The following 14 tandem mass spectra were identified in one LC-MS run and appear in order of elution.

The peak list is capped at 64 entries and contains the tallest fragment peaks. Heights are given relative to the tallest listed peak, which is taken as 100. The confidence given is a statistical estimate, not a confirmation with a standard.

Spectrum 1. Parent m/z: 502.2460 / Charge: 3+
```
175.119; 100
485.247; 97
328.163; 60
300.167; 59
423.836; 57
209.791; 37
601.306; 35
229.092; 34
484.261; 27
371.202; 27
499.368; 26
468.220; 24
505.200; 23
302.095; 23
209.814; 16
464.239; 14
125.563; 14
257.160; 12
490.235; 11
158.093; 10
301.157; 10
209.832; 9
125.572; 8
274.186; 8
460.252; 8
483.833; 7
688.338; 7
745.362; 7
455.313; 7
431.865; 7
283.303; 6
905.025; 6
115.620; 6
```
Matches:
  KM(+15.99)VDPASASPNSQR with an M+1 precursor, fairly high, 85%
PTMs: oxidation on M2
Chemical formula: C60H102N20O23S
Intensity explained: 22%
Backbone bonds with an ion: 5 of 13
Taxon: Liquorilactobacillus hordei
Order taken from the database: K1-D4, P5-S7, P10-Q13
Peaks accounted for:
y1 175.12
y5 601.31
y5^2 301.16
y6 688.34
b4 490.24
b7 745.36
y1-NH3 158.09

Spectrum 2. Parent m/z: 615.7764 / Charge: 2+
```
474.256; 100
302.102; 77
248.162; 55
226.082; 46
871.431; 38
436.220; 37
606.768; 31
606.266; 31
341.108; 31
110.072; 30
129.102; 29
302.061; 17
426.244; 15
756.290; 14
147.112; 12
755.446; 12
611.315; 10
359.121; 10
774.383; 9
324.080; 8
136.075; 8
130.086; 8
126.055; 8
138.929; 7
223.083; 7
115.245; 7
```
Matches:
  ENDPYHPETK with an M+1 precursor, high, 99%
PTMs: none
Chemical formula: C53H76N14O20
Intensity explained: 76%
Backbone bonds with an ion: 6 of 9
Taxon: Liquorilactobacillus hordei
Order taken from the database: E1-D3, P7-E8
Peaks accounted for:
y1 147.11
y2 248.16
y4 474.26
y5 611.32
y6 774.38
y7 871.43
y7^2 436.22
b3 359.12
b6 756.29
y1-H2O 129.10
y1-NH3 130.09
b2-H2O 226.08
b3-H2O 341.11
precursor-H2O^2 606.27
precursor-NH3^2 606.77
immonium H 110.07
immonium Y 136.08

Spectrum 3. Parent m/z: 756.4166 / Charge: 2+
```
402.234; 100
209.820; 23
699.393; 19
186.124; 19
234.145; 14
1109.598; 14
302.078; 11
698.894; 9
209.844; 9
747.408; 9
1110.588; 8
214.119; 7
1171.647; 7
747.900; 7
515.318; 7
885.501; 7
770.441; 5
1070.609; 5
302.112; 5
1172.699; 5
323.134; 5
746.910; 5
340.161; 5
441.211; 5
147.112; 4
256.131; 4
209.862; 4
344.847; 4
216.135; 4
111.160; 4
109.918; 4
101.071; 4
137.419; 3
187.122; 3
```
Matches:
  NPQTGKEIQIPASK with an M+1 precursor, high, 99%
PTMs: none
Chemical formula: C65H111N19O22
Intensity explained: 69%
Backbone bonds with an ion: 8 of 13
Order taken from the database: P2-Q3, G5-K6, E7-Q9, P11-A12
Peaks accounted for:
y1 147.11
y2 234.15
y4 402.23
y5 515.32
y8 885.50
y10 1070.61
y13^2 698.89
b3 340.16
b4 441.21
b10 1109.60
y2-H2O 216.14
b3-NH3 323.13
precursor-H2O^2 746.91
precursor-NH3^2 747.41
internal-GK 186.12
internal-PAS 256.13
immonium Q 101.07
y13^2 13C 699.39

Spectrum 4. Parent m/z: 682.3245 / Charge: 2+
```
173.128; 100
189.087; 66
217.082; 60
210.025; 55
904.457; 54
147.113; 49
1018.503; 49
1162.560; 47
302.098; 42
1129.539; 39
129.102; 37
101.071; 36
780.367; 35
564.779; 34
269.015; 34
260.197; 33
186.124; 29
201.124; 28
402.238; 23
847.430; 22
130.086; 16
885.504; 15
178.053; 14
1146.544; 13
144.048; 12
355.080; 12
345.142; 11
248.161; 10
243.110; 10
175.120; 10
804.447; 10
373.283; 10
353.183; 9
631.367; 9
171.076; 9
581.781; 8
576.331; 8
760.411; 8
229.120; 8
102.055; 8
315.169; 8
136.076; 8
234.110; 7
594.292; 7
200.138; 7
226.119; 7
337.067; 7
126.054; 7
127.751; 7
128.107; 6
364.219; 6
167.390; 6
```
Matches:
  SEQNGSEEEILK with an M+1 precursor, high, 99%
PTMs: none
Chemical formula: C55H91N15O25
Intensity explained: 49%
Backbone bonds with an ion: 9 of 11
Taxon: Liquorilactobacillus hordei
Order taken from the database: S1-E2
Peaks accounted for:
y1 147.11
y2 260.20
y3 373.28
y5 631.37
y6 760.41
y7 847.43
y8 904.46
y9 1018.50
y10 1146.54
b2 217.08
b3 345.14
y1-H2O 129.10
y1-NH3 130.09
y10-NH3 1129.54
y10-H2O^2 564.78
a2 189.09
internal-QN 243.11
immonium Q 101.07
immonium E 102.06

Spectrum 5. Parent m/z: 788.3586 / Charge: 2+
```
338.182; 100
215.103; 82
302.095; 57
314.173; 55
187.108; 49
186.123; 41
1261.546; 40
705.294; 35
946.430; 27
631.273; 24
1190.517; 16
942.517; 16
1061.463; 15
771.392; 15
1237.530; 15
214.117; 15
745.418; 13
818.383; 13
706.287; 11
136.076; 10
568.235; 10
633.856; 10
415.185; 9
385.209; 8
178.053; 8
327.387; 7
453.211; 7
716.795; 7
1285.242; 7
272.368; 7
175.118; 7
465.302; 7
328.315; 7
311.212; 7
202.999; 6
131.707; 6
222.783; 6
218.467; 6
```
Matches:
  DVVAEDGAIHDDYR with an M+1 precursor, high, 99%
PTMs: none
Chemical formula: C66H99N19O26
Intensity explained: 66%
Backbone bonds with an ion: 11 of 13
Taxon: Liquorilactobacillus hordei
Order taken from the database: D1-V2, G7-A8
Peaks accounted for:
y1 175.12
y2 338.18
y3 453.21
y4 568.24
y5 705.29
y6 818.38
y8 946.43
y9 1061.46
y10 1190.52
y11 1261.55
y11^2 631.27
b2 215.10
b3 314.17
b4 385.21
b12 1237.53
a2 187.11
immonium Y 136.08

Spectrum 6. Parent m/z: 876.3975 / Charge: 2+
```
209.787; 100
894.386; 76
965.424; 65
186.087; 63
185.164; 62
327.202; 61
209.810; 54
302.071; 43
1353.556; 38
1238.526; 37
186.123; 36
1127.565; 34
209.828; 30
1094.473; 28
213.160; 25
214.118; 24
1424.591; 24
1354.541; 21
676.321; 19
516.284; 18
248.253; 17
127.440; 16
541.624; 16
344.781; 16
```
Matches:
  VINADGSEASMC(+57.02)GNGIR with an M+1 precursor, fairly high, 95%
PTMs: carbamidomethylation on C12
Chemical formula: C68H115N23O27S2
Intensity explained: 56%
Backbone bonds with an ion: 9 of 16
Order taken from the database: V1-I2, G6-S7, S10-M11, G13-R17
Peaks accounted for:
y5 516.28
y6 676.32
y8 894.39
y9 965.42
y10 1094.47
y12 1238.53
y13 1353.56
y14 1424.59
b2 213.16
b3 327.20
a2 185.16
internal-NA 186.09

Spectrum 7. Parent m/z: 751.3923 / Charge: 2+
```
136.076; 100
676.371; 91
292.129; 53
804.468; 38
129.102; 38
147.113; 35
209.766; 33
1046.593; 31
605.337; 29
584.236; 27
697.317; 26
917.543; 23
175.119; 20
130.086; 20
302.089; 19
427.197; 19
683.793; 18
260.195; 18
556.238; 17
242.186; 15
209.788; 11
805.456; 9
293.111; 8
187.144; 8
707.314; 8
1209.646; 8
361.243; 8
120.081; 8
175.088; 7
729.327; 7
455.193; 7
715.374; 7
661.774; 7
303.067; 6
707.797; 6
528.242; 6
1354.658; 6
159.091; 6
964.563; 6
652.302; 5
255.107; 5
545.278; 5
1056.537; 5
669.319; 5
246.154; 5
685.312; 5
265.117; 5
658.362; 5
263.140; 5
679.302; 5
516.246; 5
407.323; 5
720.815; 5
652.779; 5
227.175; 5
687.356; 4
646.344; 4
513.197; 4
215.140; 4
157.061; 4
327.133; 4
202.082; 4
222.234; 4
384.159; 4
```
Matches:
  AGYYELKPSMTLK with an M+1 precursor, high, 99%
PTMs: none
Chemical formula: C69H109N15O20S
Intensity explained: 72%
Backbone bonds with an ion: 9 of 12
Order taken from the database: G2-Y3, P8-M10
Peaks accounted for:
y1 147.11
y2 260.20
y3 361.24
y6 676.37
y7 804.47
y8 917.54
y9 1046.59
y10 1209.65
y10^2 605.34
y12^2 715.37
b3 292.13
b4 455.19
b5 584.24
b6 697.32
b12 1354.66
y1-H2O 129.10
y1-NH3 130.09
y2-H2O 242.19
y6-H2O 658.36
b6-H2O 679.30
b12-NH3^2 669.32
a4 427.20
a5 556.24
internal-TL-CO 187.14
internal-TL 215.14
internal-YE-CO 265.12
internal-YE 293.11
internal-YY 327.13
internal-GYYE 513.20
immonium Y 136.08

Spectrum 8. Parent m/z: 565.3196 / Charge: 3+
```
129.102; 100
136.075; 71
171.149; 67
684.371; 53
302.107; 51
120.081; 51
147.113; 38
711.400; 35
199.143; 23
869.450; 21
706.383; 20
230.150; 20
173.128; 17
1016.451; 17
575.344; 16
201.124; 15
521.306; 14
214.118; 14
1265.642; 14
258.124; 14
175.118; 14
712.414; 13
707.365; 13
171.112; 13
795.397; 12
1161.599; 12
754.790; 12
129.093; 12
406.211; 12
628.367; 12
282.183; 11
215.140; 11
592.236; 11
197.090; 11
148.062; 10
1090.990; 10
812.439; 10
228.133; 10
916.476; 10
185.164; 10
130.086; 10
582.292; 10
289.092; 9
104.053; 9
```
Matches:
  VVTKPADIGQYGFAVK with an M+1 precursor, high, 99%
PTMs: none
Chemical formula: C79H125N19O22
Intensity explained: 62%
Backbone bonds with an ion: 7 of 15
Taxon: Liquorilactobacillus hordei
Order taken from the database: T3-K4, P5-D7, G9-Q10, G12-V15
Peaks accounted for:
y1 147.11
y5 521.31
y6 684.37
y8 869.45
y12 1265.64
b2 199.14
b7 711.40
y1-H2O 129.10
y1-NH3 130.09
y7-NH3 795.40
b3-H2O 282.18
a2 171.15
internal-IG 171.11
internal-VT-CO 173.13
internal-VT 201.12
internal-TK 230.15
immonium F 120.08
immonium Y 136.08

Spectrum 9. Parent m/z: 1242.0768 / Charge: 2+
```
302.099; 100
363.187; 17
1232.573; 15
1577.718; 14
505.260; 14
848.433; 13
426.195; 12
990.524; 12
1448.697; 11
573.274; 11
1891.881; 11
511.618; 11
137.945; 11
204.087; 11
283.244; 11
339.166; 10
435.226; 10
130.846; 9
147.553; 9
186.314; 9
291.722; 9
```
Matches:
  EVQSFSNIEVEDDKVEEAASEK with an M+1 precursor, fairly high, 90%
PTMs: none
Chemical formula: C104H164N26O44
Intensity explained: 39%
Backbone bonds with an ion: 6 of 21
Taxon: Liquorilactobacillus hordei
Order taken from the database: E1-F5, S6-I8, V10-D13, K14-E17, S20-K22
Peaks accounted for:
y3 363.19
y5 505.26
y9 990.52
y13 1448.70
y14 1577.72
y17 1891.88
b3-H2O 339.17
b4-H2O 426.20
b5-H2O 573.27
precursor-H2O^2 1232.57

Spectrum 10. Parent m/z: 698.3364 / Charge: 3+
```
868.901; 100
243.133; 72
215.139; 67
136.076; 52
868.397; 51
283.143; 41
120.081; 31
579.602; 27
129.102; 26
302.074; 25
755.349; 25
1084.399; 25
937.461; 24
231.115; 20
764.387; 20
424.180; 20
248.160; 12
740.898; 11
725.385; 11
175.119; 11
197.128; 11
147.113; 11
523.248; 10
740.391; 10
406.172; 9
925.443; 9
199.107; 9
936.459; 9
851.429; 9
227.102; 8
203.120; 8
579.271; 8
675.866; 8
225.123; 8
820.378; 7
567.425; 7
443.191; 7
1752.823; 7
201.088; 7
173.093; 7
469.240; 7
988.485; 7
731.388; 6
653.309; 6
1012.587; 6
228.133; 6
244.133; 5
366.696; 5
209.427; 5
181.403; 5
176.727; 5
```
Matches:
  ELLPEGFTSEHSPNGTFTK with an M+2 precursor, fairly high, 90%
PTMs: none
Chemical formula: C93H139N23O32
Intensity explained: 53%
Backbone bonds with an ion: 9 of 18
Taxon: Liquorilactobacillus hordei
Order taken from the database: E1-L2, P4-E5, G6-F7, T8-E10, P13-F17
Peaks accounted for:
y1 147.11
y2 248.16
y7 764.39
y8 851.43
y9 988.49
y12^2 653.31
y14^2 755.35
y16^2 868.40
y16^3 579.27
b2 243.13
y1-H2O 129.10
b2-H2O 225.12
a2 215.14
immonium F 120.08
y16^3 13C 579.60
y16^2 13C 868.90

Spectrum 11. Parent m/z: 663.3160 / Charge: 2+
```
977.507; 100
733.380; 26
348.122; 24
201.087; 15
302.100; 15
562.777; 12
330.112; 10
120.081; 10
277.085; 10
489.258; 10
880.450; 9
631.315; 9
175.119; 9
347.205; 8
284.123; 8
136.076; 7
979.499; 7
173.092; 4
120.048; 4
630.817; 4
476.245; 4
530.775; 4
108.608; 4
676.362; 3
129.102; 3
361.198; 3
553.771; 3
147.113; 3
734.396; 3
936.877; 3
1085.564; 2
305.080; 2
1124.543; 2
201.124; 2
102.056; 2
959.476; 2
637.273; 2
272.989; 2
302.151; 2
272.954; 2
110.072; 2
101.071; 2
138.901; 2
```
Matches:
  AEM(+15.99)PFGSIEATR with an M+1 precursor, high, 99%
PTMs: oxidation on M3
Chemical formula: C56H89N15O20S
Intensity explained: 81%
Backbone bonds with an ion: 8 of 11
Taxon: Liquorilactobacillus hordei
Order taken from the database: A1-E2, S7-I8, A10-T11
Peaks accounted for:
y1 175.12
y3 347.21
y4 476.25
y6 676.36
y7 733.38
y8 880.45
y9 977.51
y9^2 489.26
y10 1124.54
y10^2 562.78
b2 201.09
b3 348.12
y10-CH4SO^2 530.78
y10-H2O^2 553.77
b3-CH4SO 284.12
b3-H2O 330.11
a2 173.09
precursor-CH4SO^2 630.82
internal-SI 201.12
internal-EM(+15.99) 277.09
internal-PFG 302.15
immonium E 102.06
immonium F 120.08
precursor-CH4SO^2 13C 631.32

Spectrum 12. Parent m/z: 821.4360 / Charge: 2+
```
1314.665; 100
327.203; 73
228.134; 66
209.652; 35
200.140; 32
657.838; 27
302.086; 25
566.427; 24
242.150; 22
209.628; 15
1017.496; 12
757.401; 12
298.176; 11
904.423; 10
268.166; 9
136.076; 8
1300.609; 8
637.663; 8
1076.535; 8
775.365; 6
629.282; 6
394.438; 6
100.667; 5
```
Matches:
  NLVPTVIEQSAQGER with an M+1 precursor, fairly high, 90%
PTMs: none
Chemical formula: C69H117N21O25
Intensity explained: 64%
Backbone bonds with an ion: 5 of 14
Taxon: Liquorilactobacillus hordei
Order taken from the database: N1-L2, P4-V6, Q9-R15
Peaks accounted for:
y7 775.37
y8 904.42
y9 1017.50
y12 1314.67
y12^2 657.84
b2 228.13
b3 327.20
a2 200.14
internal-VPT 298.18

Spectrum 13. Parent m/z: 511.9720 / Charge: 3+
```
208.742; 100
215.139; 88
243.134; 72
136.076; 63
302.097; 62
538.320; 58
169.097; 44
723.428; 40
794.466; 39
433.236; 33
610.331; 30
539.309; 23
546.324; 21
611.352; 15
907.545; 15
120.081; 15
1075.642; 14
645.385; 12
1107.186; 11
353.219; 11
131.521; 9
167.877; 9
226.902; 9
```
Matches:
  IELTPALAIAHVQR with an M+2 precursor, high, 99%
PTMs: none
Chemical formula: C69H118N20O19
Intensity explained: 56%
Backbone bonds with an ion: 7 of 13
Taxon: Liquorilactobacillus hordei
Order taken from the database: I1-E2, L3-T4, P5-A6, H11-R14
Peaks accounted for:
y4 539.31
y5 610.33
y6 723.43
y7 794.47
y8 907.55
y10 1075.64
y10^2 538.32
y12^2 645.39
b2 243.13
a2 215.14
internal-PA 169.10
internal-PALA 353.22

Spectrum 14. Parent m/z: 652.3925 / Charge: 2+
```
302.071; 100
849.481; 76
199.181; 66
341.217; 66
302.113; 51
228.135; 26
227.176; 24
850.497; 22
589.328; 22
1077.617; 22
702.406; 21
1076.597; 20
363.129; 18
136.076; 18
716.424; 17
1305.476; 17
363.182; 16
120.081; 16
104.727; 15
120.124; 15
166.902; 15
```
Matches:
  LLNIFILNSQK with an M+1 precursor, high, 99%
PTMs: none
Chemical formula: C61H103N15O16
Intensity explained: 51%
Backbone bonds with an ion: 5 of 10
Taxon: Liquorilactobacillus hordei
Order taken from the database: L7-K11
Peaks accounted for:
y5 589.33
y6 702.41
y7 849.48
y9 1076.60
b2 227.18
b3 341.22
a2 199.18
internal-LN 228.14
immonium F 120.08

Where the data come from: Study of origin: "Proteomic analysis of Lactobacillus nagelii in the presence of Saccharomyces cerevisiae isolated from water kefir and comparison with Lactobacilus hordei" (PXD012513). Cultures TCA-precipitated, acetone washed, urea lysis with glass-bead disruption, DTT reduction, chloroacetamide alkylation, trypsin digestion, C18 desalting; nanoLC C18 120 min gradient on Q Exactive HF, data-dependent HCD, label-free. Sample conditions: organism: Liquorilactobacillus hordei; strain: TMW 1.1822; material: whole culture cells; treatment: none (single culture); time: 10 hour; medium: water kefir medium. Digestion enzyme: trypsin. Spectra were acquired by HCD fragmentation; the instrument was Q Exactive HF.